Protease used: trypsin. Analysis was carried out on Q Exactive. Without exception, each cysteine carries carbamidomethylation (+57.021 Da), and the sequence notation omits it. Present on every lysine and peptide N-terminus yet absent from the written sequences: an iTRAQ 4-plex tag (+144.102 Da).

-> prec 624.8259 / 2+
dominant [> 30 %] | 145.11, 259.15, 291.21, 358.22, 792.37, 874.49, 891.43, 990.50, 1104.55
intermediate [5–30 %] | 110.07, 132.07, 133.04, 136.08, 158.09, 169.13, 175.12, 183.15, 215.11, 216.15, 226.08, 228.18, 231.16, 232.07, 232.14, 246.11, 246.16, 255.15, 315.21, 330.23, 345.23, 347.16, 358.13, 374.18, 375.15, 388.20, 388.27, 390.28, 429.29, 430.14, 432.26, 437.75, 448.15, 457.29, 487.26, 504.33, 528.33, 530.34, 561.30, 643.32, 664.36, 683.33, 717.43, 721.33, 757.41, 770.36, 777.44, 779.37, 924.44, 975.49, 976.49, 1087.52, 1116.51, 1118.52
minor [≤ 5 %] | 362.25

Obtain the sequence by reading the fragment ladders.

Precursor record: m/z 624.8259 | charge 2+ | neutral mass 1247.637 Da.

With water plus a proton (19.018) as the starting point, the y ladder from the C-terminus reads:
y1 175.12: +156.10 = R
y2 232.14: +57.02 = G
y3 345.23: +113.09 = L/I
y4 432.26: +87.03 = S
y5 561.30: +129.04 = E
y6 721.33: +160.03 = C(+57.02)
y7 792.37: +71.04 = A
y8 891.43: +99.06 = V
y9 990.50: +99.07 = V
Gap from the last y ion to MH+: 258.14 = N with the terminal +144.10

b series from the N-terminal end, starting value H+ (1.007):
b1 259.15: +258.14 = N with the terminal +144.10
b2 358.22: +99.07 = V
b3 457.29: +99.07 = V
b4 528.33: +71.04 = A

The peptide in the match is NVVACESIGR, at 1247.641 Da by calculation. Note that the steps do not separate L from I.

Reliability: secure, 99%
Fragment assignments: 133.04 (immonium C(cam)), 145.11 (cleaved tag), 158.09 (y1-NH3), 175.12 (y1), 215.11 (y2-NH3), 231.16 (a1), 232.07 (int. AC), 232.14 (y2), 259.15 (b1), 330.23 (a2), 345.23 (y3), 358.22 (b2), 429.29 (a3), 432.26 (y4), 448.15 (int. ACES), 457.29 (b3), 528.33 (b4), 561.30 (y5), 721.33 (y6), 792.37 (y7), 891.43 (y8), 990.50 (y9)